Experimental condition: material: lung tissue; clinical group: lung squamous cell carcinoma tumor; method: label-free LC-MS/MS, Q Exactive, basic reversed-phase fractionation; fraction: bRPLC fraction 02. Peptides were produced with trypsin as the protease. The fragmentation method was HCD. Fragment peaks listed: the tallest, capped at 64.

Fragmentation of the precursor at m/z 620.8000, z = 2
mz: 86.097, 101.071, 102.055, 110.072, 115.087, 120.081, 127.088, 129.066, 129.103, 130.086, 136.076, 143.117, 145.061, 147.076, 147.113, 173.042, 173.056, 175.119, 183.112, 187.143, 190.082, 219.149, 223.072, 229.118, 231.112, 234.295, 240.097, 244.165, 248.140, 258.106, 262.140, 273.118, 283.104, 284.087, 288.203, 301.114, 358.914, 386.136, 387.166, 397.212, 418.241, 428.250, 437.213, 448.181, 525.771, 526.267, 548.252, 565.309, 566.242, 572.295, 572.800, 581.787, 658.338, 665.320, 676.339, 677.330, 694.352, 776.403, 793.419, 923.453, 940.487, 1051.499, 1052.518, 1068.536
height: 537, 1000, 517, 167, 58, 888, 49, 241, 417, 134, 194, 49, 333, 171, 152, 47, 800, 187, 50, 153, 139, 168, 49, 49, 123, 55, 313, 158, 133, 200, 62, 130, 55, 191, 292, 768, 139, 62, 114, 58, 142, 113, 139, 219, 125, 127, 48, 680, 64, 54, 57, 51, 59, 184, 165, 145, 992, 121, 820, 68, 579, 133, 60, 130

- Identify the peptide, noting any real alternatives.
  [Carbamyl]-EQFVEFRDK
Confidence: 99%

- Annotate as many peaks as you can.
  147.11 is y1 | 262.14 is y2 | 418.24 is y3 | 565.31 is y4 | 694.35 is y5 | 793.42 is y6 | 397.21 is y6++ | 940.49 is y7 | 1068.54 is y8 | 173.06 is b1 | 301.11 is b2 | 448.18 is b3 | 129.10 is y1-H2O | 130.09 is y1-NH3 | 676.34 is y5-H2O | 677.33 is y5-NH3 | 923.45 is y7-NH3 | 525.77 is y8-H2O++ | 526.27 is y8-NH3++ | 283.10 is b2-H2O | 284.09 is b2-NH3 | 145.06 is a1 | 273.12 is a2 | 229.12 is internal VE | 101.07 is immonium Q | 102.06 is immonium E | 120.08 is immonium F

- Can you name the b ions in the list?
  b1, b2 and b3.